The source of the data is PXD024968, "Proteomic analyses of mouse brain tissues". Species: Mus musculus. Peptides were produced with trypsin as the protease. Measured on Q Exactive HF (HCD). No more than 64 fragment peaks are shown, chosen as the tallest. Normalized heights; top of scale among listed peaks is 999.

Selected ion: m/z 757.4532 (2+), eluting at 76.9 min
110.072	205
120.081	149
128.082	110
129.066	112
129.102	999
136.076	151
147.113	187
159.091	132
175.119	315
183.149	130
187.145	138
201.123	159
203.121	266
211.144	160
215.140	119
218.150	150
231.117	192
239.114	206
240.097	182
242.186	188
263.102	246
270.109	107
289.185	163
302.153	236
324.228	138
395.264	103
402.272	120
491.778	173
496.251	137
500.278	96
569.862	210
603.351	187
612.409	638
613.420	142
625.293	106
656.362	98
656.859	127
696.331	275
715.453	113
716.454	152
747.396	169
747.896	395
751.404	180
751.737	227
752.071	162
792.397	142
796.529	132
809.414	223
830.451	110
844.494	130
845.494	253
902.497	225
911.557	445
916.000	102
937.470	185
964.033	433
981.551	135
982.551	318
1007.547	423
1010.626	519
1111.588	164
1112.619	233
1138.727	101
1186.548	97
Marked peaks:
120.081 → immonium F
129.102 → y1-H2O
147.113 → y1
201.123 → y2-NH3
218.150 → y2
263.102 → b2
289.185 → y3
324.228 → int IPL
395.264 → int AIPL
402.272 → y4
500.278 → b9 2+
569.862 → y11 2+
603.351 → b5
612.409 → y6
796.529 → y8
902.497 → b8
911.557 → y9
981.551 → b9-H2O
1010.626 → y10
1112.619 → b10
1138.727 → y11
Candidate peptides:
1. FDIKVDAIPLLAAK [99%]
PTMs: none
Formula: C72H120N16O19
Monoisotopic mass: 1512.8916 Da
Intensity explained: 40%
Organism: Mus musculus
Measured neutral mass: 1512.892 Da
Order taken from the database: F1-D2, A7-I8